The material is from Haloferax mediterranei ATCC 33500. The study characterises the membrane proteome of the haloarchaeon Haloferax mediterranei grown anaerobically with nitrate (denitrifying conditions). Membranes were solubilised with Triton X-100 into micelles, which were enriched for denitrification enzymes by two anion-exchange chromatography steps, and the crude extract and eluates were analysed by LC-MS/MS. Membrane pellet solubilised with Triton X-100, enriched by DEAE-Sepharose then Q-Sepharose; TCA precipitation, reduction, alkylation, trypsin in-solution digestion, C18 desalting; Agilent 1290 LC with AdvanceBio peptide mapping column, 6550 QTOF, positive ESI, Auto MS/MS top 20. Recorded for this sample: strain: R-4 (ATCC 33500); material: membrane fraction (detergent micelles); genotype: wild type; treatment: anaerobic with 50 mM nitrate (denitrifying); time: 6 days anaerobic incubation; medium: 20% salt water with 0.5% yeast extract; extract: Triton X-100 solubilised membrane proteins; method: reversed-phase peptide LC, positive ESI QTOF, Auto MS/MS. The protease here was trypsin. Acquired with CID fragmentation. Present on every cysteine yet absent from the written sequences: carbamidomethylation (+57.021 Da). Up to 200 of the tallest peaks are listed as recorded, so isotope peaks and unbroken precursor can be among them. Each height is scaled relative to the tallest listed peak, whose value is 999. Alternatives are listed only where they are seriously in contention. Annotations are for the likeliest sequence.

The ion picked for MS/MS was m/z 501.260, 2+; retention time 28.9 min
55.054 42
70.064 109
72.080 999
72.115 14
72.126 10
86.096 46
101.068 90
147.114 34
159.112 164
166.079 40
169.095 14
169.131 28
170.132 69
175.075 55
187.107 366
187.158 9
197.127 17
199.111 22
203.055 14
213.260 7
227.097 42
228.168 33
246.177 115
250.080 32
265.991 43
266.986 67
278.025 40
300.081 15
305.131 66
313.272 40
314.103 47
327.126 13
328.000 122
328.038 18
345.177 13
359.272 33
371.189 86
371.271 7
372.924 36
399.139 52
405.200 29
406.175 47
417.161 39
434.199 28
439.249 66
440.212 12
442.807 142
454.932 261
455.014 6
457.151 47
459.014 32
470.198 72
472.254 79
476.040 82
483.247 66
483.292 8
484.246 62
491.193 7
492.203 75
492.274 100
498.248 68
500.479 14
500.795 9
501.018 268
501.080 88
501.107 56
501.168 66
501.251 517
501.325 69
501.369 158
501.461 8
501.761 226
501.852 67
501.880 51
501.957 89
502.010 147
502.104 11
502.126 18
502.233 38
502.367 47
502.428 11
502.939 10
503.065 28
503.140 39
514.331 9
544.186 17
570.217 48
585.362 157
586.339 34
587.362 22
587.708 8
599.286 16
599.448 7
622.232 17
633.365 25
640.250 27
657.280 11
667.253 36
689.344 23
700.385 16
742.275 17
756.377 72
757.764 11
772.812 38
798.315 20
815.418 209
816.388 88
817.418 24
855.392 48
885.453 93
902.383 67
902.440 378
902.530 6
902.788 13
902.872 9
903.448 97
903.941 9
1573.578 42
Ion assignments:
- immonium P, 70.064
- immonium V, 72.080
- immonium L/I, 86.096
- y1+, 147.114
- a2+, 159.112
- b2-H2O+, 169.095
- b2+, 187.107
- y2-H2O+, 228.168
- y2+, 246.177
- y3+, 359.272
- b4+, 417.161
- y5+, 585.362
- y6+, 700.385
- y7+, 815.418
- b8+, 855.392
- y8+, 902.440
Rank 1: VSDDPEIVK, 0.99
Theoretical neutral mass: 1000.5077 Da; Intensity explained: 34%; From protein: DNA-directed RNA polymerase (rpoB'', I3R1G0); Residues: 249-257; Protein's organism: Haloferax mediterranei; Neutral mass: 1000.505 Da